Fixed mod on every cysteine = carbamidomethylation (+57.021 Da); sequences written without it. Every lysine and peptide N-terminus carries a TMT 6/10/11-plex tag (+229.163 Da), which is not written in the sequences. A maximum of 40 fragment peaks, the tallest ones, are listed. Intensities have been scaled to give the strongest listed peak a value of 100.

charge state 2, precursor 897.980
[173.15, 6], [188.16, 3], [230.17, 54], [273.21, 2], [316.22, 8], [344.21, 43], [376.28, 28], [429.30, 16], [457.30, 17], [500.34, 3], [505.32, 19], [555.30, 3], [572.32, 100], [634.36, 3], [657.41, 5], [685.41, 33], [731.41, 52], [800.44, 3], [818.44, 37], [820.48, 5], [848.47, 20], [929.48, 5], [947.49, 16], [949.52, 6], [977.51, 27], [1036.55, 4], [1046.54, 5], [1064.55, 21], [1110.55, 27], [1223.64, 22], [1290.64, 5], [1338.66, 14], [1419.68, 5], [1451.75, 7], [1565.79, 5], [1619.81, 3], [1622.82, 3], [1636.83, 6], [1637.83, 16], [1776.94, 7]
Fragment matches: 376.28 is y1 +K, 505.32 is y2 +E, 634.36 is y3 +E, 731.41 is y4 +P, 818.44 is y5 +S, 947.49 is y6 +E, 1110.55 is y7 +Y, 1223.64 is y8 +I, 1338.66 is y9 +D, 1451.75 is y10 +I, 344.21 is b1 +N, 457.30 is b2 +I, 572.32 is b3 +D, 685.41 is b4 +I, 848.47 is b5 +Y, 977.51 is b6 +E, 1064.55 is b7 +S, 1290.64 is b9 +PE, 1419.68 is b10 +E, 800.44 is y5-H2O, 929.48 is y6-H2O, 555.30 is b3-NH3, 1046.54 is b7-H2O, 316.22 is a1, 429.30 is a2, 657.41 is a4, 820.48 is a5, 949.52 is a6, 1036.55 is a7, 230.17 is cleaved tag
Peptide: NIDIYESPEEK
How sure: secure, 99%
Not ruled out: none
Molecular formula: C74[13C]8H129N15[15N]2O27 | Theoretical neutral mass: 1793.9453 Da | Intensity explained: 92% | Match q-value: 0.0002 | Precursor neutral mass: 1793.945 Da | Order taken from the database: none

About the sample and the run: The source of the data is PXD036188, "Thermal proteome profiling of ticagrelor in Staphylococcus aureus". Species: Staphylococcus aureus. Cells or lysate treated with ticagrelor doses, heated across a temperature range; soluble protein collected, processed by modified SP3, trypsin-digested, TMT-labelled, analysed by shotgun LC-MS/MS on a Q Exactive Orbitrap. Sample details: tmt mix: ticagrelor doses and temperatures (2D thermal proteome profiling). Proteolysis: trypsin. Recorded on Q Exactive.